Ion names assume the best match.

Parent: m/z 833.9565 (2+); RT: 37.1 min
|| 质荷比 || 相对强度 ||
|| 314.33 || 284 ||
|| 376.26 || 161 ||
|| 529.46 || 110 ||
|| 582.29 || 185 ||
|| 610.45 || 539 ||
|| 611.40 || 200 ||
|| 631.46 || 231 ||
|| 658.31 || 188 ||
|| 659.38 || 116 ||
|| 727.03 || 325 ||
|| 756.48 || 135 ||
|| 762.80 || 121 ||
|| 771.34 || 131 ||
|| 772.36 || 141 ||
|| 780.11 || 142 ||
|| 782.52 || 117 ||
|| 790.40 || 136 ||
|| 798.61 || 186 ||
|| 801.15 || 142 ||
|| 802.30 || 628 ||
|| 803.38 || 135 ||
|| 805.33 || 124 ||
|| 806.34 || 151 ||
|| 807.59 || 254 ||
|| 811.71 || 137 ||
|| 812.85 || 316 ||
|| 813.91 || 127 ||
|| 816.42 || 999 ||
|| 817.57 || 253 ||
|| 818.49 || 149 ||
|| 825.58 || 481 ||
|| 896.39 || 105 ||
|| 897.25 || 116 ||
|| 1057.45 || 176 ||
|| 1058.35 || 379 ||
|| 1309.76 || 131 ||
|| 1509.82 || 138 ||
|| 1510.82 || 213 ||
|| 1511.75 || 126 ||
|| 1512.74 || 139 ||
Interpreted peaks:
376.26 → y1
610.45 → y3
896.39 → y6
658.31 → b3
771.34 → b4
1057.45 → b7
529.46 → b2 or b7^2
611.40 → y3 iso1
Top candidate: [TMT6plex]-EK[Acetyl]ELGNDAYK[TMT6plex]
P(correct): 0.98
Also possible: n/a
Elemental formula: C68[13C]8H121N15[15N]2O24; Monoisotopic mass: 1665.8979 Da; Precursor mass error: +0.3 ppm; Share of listed intensity explained: 18%; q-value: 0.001; Observed mass: 1665.898 Da

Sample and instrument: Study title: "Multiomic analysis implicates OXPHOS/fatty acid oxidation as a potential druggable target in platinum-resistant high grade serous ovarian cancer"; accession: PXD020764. The specimen is from Homo sapiens. Sample conditions: material: cells; health: high grade serous ovarian cancer; extract: acetyl-lysine peptide enrichment (acetylome); multiplexed conditions: cell line pairs (platinum-sensitive and resistant), carboplatin 8 h, 24 h or vehicle, plus bridge channel. Cleavage enzyme: trypsin. How were the spectra acquired? On Orbitrap Fusion, using CID. Fragments were measured at unit resolution, so match them within 0.5 m/z.